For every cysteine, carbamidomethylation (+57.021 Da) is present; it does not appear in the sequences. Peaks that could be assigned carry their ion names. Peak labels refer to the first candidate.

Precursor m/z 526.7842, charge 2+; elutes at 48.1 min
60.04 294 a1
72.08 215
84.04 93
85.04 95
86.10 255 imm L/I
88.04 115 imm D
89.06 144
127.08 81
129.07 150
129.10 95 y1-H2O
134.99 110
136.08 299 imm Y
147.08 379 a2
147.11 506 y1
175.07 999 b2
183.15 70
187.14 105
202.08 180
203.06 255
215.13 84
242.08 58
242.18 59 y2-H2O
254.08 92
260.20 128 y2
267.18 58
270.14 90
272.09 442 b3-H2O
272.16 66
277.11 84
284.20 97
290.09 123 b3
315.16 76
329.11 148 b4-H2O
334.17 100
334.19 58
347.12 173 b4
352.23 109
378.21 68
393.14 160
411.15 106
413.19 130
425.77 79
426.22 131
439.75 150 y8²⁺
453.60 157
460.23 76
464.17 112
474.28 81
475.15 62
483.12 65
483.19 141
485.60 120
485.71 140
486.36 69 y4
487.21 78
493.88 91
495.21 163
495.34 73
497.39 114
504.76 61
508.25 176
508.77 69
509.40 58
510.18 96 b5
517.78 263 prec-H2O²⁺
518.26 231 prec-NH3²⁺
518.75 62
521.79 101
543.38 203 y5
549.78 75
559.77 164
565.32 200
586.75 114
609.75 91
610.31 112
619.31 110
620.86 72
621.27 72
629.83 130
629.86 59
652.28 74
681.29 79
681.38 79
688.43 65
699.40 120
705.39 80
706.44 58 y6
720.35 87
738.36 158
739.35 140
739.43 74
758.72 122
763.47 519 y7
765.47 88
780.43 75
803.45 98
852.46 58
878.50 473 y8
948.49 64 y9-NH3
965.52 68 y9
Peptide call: SSDGYGILIK (99%)
Modified residues: none
Elemental formula: C47H77N11O16
Intensity explained: 45%
Bonds covered: 8 of 9
Source protein: PLAT domain-containing protein (L484_003952, W9RJ27)
Residues: 54-63
Measured neutral mass: 1051.554 Da
Residues whose order the peaks leave open: none

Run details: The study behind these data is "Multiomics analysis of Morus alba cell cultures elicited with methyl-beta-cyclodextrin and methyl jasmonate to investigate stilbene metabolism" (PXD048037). Organism of origin: Morus alba. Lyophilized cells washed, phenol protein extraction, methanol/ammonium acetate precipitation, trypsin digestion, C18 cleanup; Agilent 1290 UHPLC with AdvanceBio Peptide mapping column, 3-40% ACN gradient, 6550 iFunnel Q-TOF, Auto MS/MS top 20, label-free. Conditions of this sample: material: suspension culture cells; extract: total protein, phenol extraction, tryptic digest; time: 72 h. Enzyme used for proteolysis: trypsin. These are CID spectra acquired on 6550 iFunnel Q-TOF LC/MS.